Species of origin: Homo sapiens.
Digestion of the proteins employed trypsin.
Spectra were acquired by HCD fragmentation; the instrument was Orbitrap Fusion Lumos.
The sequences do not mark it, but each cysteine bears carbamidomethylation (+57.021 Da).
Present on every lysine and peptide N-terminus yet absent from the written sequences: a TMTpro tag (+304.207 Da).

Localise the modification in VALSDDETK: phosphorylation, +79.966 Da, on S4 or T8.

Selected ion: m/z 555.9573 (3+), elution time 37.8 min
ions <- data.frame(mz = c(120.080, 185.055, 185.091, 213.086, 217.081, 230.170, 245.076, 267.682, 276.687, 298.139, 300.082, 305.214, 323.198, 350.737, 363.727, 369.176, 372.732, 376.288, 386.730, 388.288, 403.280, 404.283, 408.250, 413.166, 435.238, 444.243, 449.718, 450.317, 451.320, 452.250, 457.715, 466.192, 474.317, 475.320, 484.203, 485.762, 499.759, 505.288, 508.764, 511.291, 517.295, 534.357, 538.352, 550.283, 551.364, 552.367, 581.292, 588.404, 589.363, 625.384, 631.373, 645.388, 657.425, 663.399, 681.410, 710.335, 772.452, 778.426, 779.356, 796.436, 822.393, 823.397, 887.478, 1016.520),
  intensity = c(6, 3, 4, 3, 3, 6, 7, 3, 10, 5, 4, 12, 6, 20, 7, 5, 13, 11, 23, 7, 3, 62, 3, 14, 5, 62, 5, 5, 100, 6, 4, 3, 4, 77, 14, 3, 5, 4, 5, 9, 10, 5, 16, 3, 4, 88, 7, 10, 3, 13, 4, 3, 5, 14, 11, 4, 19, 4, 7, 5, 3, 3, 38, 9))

S4 fits y(2)++ at 276.687, y(2) at 552.367 and y(3) at 681.410; the alternative, T8, fails to. The site is S4, that is, VALS(ph)DDETK.

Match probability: 0.99
Peak identities: 217.081 (internal-DE-CO) | 245.076 (internal-DE) | 267.682 (y(2)-H2O++) | 276.687 (y(2)++) | 305.214 (cleaved tag) | 376.288 (a(1)) | 404.283 (b(1)) | 451.320 (y(1)) | 475.320 (b(2)) | 534.357 (y(2)-H2O) | 550.283 (p-NH3+++) | 552.367 (y(2)) | 588.404 (b(3)) | 657.425 (b(4)-H3PO4) | 663.399 (y(3)-H2O) | 681.410 (y(3)) | 772.452 (b(5)-H3PO4) | 778.426 (y(4)-H2O) | 796.436 (y(4)) | 887.478 (b(6)-H3PO4) | 1016.520 (b(7)-H3PO4)